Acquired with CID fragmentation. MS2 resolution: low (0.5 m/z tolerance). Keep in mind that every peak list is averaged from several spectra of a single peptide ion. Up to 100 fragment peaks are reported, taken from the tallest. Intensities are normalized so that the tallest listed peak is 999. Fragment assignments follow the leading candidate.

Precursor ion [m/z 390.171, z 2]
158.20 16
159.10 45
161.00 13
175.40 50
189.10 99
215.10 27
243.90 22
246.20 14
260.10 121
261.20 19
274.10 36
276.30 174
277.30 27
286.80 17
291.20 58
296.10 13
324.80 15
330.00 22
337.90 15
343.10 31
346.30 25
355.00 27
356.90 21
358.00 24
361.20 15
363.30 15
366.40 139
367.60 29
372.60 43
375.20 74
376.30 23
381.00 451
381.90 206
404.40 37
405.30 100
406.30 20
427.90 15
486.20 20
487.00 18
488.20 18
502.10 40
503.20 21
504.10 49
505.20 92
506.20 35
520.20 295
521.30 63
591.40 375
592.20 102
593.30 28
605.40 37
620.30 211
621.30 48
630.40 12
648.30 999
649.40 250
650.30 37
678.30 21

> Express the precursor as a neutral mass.
778.327 Da, obtained as 2 × (m/z − 1.00728).

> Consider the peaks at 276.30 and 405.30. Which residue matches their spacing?
Spacing 129.00 -> glutamate (E), residue mass 129.04.

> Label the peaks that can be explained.
* 276.30 = y2
* 405.30 = y3
* 520.20 = y4
* 591.40 = y5
* 648.30 = y6
* 189.10 = b2
* 260.10 = b3
* 375.20 = b4
* 504.10 = b5
* 605.40 = b6
* 486.20 = b5-H2O
* 381.00 = precursor-H2O(2+)
* 376.30 = b4 M+1
* 406.30 = y3 M+1
* 521.30 = y4 M+1
* 649.40 = y6 M+1

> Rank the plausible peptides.
MGADETR - 99%